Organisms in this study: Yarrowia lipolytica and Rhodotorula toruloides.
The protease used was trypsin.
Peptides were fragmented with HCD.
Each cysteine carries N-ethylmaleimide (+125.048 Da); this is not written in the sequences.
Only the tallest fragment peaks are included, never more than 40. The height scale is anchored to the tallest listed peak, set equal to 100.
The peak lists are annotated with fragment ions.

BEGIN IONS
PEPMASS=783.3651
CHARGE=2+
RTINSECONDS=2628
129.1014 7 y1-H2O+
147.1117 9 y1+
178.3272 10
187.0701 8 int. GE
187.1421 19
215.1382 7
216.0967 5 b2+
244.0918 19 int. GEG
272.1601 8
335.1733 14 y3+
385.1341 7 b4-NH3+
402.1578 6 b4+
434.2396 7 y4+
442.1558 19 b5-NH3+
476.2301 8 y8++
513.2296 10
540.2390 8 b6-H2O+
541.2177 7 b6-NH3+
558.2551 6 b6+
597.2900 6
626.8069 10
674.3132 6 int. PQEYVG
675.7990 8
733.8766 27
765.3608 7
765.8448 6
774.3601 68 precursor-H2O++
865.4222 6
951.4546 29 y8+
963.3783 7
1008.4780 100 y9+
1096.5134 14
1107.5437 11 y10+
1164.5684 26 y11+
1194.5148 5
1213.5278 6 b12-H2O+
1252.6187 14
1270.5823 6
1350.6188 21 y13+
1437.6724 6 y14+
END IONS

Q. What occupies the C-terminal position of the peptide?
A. K = lysine.

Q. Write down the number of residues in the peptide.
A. 15 residues.

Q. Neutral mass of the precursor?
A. Result 1564.716 Da; calc: (m/z − 1.00728) × 2.

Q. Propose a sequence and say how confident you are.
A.
* QSGEGVGPQEYVGMK | 99%

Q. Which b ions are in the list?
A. b2, b4 and b6.